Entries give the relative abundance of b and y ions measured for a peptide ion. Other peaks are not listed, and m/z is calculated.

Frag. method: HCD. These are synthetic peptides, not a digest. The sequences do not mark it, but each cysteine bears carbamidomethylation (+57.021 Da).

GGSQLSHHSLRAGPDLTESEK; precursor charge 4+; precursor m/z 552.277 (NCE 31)
- m=115.050 i=18.01 <b(2)>
- m=147.113 i=24.00 <y(1)>
- m=202.082 i=9.00 <b(3)>
- m=276.155 i=5.00 <y(2)>
- m=297.142 i=5.00 <y(5)++>
- m=330.141 i=4.00 <b(4)>
- m=363.187 i=20.00 <y(3)>
- m=430.222 i=1.00 <b(13)+++>
- m=443.225 i=2.00 <b(5)>
- m=488.235 i=1.00 <y(9)++>
- m=492.230 i=15.00 <y(4)>
- m=500.915 i=6.00 <b(15)+++>
- m=513.930 i=22.00 <y(14)+++>
- m=530.257 i=6.00 <b(6)>
- m=559.617 i=31.01 <y(15)+++>
- m=588.627 i=48.00 <y(16)+++>
- m=593.278 i=24.00 <y(5)>
- m=626.322 i=100.00 <y(17)+++>
- m=658.346 i=14.00 <y(12)++>
- m=667.316 i=4.00 <b(7)>
- m=669.008 i=18.01 <y(18)+++>
- m=693.355 i=6.00 <b(14)++>
- m=698.019 i=50.00 <y(19)+++>
- m=701.862 i=38.99 <y(13)++>
- m=706.362 i=13.00 <y(6)>
- m=717.026 i=2.00 <y(20)+++>
- m=750.869 i=24.00 <b(15)++>
- m=770.392 i=43.99 <y(14)++>
- m=807.411 i=4.00 <b(16)++>
- m=821.389 i=4.00 <y(7)>
- m=838.921 i=8.00 <y(15)++>
- m=857.935 i=4.00 <b(17)++>
- m=882.437 i=10.00 <y(16)++>
- m=922.456 i=2.00 <b(18)++>
- m=938.979 i=5.00 <y(17)++>

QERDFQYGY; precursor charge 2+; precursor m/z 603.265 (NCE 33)
- m=182.081 i=62.99 <y(1)>
- m=239.103 i=52.00 <y(2)>
- m=258.108 i=2.00 <b(2)>
- m=338.656 i=5.00 <b(5)++>
- m=402.166 i=10.00 <y(3)>
- m=402.685 i=9.00 <b(6)++>
- m=414.210 i=4.00 <b(3)>
- m=484.217 i=2.00 <b(7)++>
- m=512.728 i=3.00 <b(8)++>
- m=529.237 i=12.00 <b(4)>
- m=530.225 i=3.00 <y(4)>
- m=676.305 i=37.01 <b(5)>
- m=804.363 i=100.00 <b(6)>
- m=948.421 i=5.00 <y(7)>
- m=967.427 i=21.00 <b(7)>
- m=1024.448 i=21.00 <b(8)>
- m=1077.464 i=2.00 <y(8)>

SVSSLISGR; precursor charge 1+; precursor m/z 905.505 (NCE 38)
- m=175.119 i=68.90 <y(1)>
- m=187.108 i=100.00 <b(2)>
- m=232.140 i=22.97 <y(2)>
- m=274.140 i=32.42 <b(3)>
- m=319.172 i=31.08 <y(3)>
- m=361.172 i=47.29 <b(4)>
- m=432.257 i=20.28 <y(4)>
- m=474.256 i=29.74 <b(5)>
- m=545.341 i=14.87 <y(5)>
- m=587.340 i=5.40 <b(6)>
- m=632.373 i=12.16 <y(6)>
- m=674.372 i=1.35 <b(7)>
- m=719.405 i=9.46 <y(7)>
- m=818.473 i=2.70 <y(8)>

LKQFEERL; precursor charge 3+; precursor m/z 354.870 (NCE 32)
- m=132.102 i=18.99 <y(1)>
- m=242.186 i=18.99 <b(2)>
- m=288.203 i=37.99 <y(2)>
- m=370.245 i=17.00 <b(3)>
- m=417.246 i=100.00 <y(3)>
- m=475.259 i=9.00 <y(7)++>
- m=546.288 i=62.99 <y(4)>
- m=693.357 i=85.01 <y(5)>
- m=821.415 i=73.00 <y(6)>

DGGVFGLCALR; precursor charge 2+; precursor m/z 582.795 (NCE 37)
- m=173.056 i=18.99 <b(2)>
- m=175.119 i=17.00 <y(1)>
- m=230.077 i=75.98 <b(3)>
- m=288.203 i=4.00 <y(2)>
- m=316.681 i=1.00 <y(5)++>
- m=329.146 i=11.00 <b(4)>
- m=359.240 i=6.00 <y(3)>
- m=418.726 i=2.00 <y(7)++>
- m=519.271 i=18.99 <y(4)>
- m=632.355 i=11.00 <y(5)>
- m=689.376 i=68.99 <y(6)>
- m=836.445 i=100.00 <y(7)>
- m=935.513 i=3.00 <y(8)>
- m=992.535 i=2.00 <y(9)>

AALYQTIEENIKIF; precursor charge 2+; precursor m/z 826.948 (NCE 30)
- m=143.081 i=17.00 <b(2)>
- m=166.086 i=14.00 <y(1)>
- m=256.166 i=100.00 <b(3)>
- m=279.170 i=27.00 <y(2)>
- m=407.265 i=54.98 <y(3)>
- m=419.229 i=22.00 <b(4)>
- m=520.349 i=6.00 <y(4)>
- m=547.287 i=10.00 <b(5)>
- m=634.392 i=10.00 <y(5)>
- m=648.335 i=14.00 <b(6)>
- m=744.409 i=6.00 <b(13)++>
- m=761.419 i=6.00 <b(7)>
- m=763.435 i=14.00 <y(6)>
- m=890.462 i=3.00 <b(8)>
- m=892.477 i=27.00 <y(7)>
- m=1005.562 i=20.00 <y(8)>
- m=1019.504 i=3.00 <b(9)>
- m=1106.609 i=42.99 <y(9)>
- m=1133.547 i=6.00 <b(10)>
- m=1234.668 i=25.00 <y(10)>
- m=1246.631 i=18.99 <b(11)>
- m=1397.731 i=16.00 <y(11)>
- m=1487.810 i=2.00 <b(13)>
- m=1510.815 i=3.00 <y(12)>

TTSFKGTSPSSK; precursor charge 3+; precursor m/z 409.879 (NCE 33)
- m=147.113 i=27.00 <y(1)>
- m=161.092 i=6.00 <y(3)++>
- m=203.103 i=21.00 <b(2)>
- m=209.618 i=14.00 <y(4)++>
- m=234.145 i=28.00 <y(2)>
- m=290.135 i=3.00 <b(3)>
- m=321.177 i=18.99 <y(3)>
- m=396.217 i=33.01 <y(8)++>
- m=418.230 i=60.99 <y(4)>
- m=469.751 i=9.00 <y(9)++>
- m=505.262 i=21.00 <y(5)>
- m=513.267 i=26.00 <y(10)++>
- m=563.791 i=14.00 <y(11)++>
- m=606.309 i=9.00 <y(6)>
- m=663.331 i=100.00 <y(7)>
- m=791.426 i=41.99 <y(8)>
- m=938.494 i=4.00 <y(9)>

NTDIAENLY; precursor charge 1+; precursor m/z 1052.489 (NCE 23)
- m=216.098 i=7.00 <b(2)>
- m=295.165 i=1.00 <y(2)>
- m=331.125 i=12.00 <b(3)>
- m=409.208 i=3.00 <y(3)>
- m=444.209 i=21.00 <b(4)>
- m=515.246 i=23.00 <b(5)>
- m=538.251 i=7.00 <y(4)>
- m=609.288 i=14.00 <y(5)>
- m=644.289 i=32.01 <b(6)>
- m=722.372 i=5.00 <y(6)>
- m=758.332 i=35.01 <b(7)>
- m=871.416 i=100.00 <b(8)>

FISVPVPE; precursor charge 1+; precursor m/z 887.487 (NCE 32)
- m=245.113 i=100.00 <y(2)>
- m=261.160 i=12.00 <b(2)>
- m=348.192 i=14.00 <b(3)>
- m=441.234 i=10.00 <y(4)>
- m=447.260 i=2.00 <b(4)>
- m=540.303 i=1.00 <y(5)>
- m=544.313 i=3.00 <b(5)>